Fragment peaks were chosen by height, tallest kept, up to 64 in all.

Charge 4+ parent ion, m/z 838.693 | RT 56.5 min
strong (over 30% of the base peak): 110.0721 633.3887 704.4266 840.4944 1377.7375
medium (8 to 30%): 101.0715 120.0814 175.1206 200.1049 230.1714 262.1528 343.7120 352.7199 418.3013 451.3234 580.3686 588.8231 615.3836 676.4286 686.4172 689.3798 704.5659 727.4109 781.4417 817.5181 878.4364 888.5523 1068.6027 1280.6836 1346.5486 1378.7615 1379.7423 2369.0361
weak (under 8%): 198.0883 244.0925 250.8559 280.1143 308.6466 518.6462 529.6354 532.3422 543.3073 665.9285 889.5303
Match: [+304.2071]-LGGTALAQC[+57.0215]FSQLGEHPPDLDLPENLVR (0.90)
Monoisotopic mass: 3350.7254 Da
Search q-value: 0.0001
Measured neutral mass: 3350.743 Da
Peak identities:
imm(Q): 101.0715
imm(H): 110.0721
imm(F): 120.0814
y1: 175.1206
internal-AQ: 200.1049
internal-EN: 244.0925
b1: 418.3013
b3: 532.3422
b4-18: 615.3836
b4: 633.3887
a5: 676.4286
b5-18: 686.4172
y12^2+: 689.3798
b5: 704.4266
y6: 727.4109
b6: 817.5181
y7: 840.4944
b7: 888.5523
y9: 1068.6027
y11: 1280.6836
y12: 1377.7375

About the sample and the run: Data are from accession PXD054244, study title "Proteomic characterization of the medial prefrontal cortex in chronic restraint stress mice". The sample was obtained from Mus musculus. Sample conditions: material: medial prefrontal cortex. The sample was digested using trypsin. Which instrument? Orbitrap Fusion Lumos.